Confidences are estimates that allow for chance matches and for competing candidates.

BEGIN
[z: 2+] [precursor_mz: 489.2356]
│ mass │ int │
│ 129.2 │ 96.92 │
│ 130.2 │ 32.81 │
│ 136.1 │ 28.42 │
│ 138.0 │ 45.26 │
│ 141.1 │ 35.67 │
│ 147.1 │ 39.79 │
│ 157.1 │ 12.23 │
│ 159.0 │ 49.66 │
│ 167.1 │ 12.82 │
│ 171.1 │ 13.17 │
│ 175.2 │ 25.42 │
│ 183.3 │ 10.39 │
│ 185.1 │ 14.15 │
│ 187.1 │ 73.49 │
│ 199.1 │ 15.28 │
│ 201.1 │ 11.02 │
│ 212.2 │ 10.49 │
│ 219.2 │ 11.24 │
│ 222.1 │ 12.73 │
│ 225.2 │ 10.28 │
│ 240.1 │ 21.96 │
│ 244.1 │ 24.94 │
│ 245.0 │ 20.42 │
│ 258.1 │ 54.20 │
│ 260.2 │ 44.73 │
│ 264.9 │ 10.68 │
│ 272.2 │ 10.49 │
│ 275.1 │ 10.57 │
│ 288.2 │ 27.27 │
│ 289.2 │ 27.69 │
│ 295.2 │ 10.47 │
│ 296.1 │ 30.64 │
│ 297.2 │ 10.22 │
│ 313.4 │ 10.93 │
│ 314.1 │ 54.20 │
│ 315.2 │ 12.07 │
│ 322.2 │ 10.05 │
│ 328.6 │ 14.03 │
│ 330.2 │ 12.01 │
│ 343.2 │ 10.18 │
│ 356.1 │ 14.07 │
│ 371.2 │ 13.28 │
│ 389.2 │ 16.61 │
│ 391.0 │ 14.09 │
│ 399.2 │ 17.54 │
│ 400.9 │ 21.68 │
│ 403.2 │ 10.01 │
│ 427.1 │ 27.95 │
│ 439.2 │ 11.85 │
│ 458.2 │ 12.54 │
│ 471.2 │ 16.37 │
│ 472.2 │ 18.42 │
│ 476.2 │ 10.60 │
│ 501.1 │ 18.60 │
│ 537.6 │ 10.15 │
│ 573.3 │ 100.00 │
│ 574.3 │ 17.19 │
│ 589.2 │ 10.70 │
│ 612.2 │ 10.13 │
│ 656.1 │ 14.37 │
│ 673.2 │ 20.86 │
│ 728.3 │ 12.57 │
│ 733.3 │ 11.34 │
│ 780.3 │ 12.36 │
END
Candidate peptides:
#1 GEAM(+15.99)PSELK, 99%
PTMs: oxidation on M4; Chemical formula: C40H68N10O16S; Monoisotopic mass: 976.4535 Da; Precursor mass error: +3.2 ppm; Backbone bonds with an ion: 7 of 8; Species: Mus musculus
Fragment assignments:
147.1 y_1
260.2 y_2
389.2 y_3
476.2 y_4
573.3 y_5
187.1 b_2
258.1 b_3
589.2 b_6
129.2 y_1-H2O
371.2 y_3-H2O
240.1 b_3-H2O
159.0 a_2
574.3 y_5 isotope

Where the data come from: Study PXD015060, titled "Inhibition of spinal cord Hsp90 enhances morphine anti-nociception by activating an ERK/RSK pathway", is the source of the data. The sample was prepared from Mus musculus. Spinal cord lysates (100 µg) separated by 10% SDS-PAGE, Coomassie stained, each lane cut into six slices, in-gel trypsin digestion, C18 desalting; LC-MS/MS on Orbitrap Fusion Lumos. Sample details: material: spinal cord lysate; extract: SDS-PAGE gel slice, in-gel trypsin digest. Spectrometer: Orbitrap Fusion Lumos. Fragment m/z values are accurate only to about 0.5.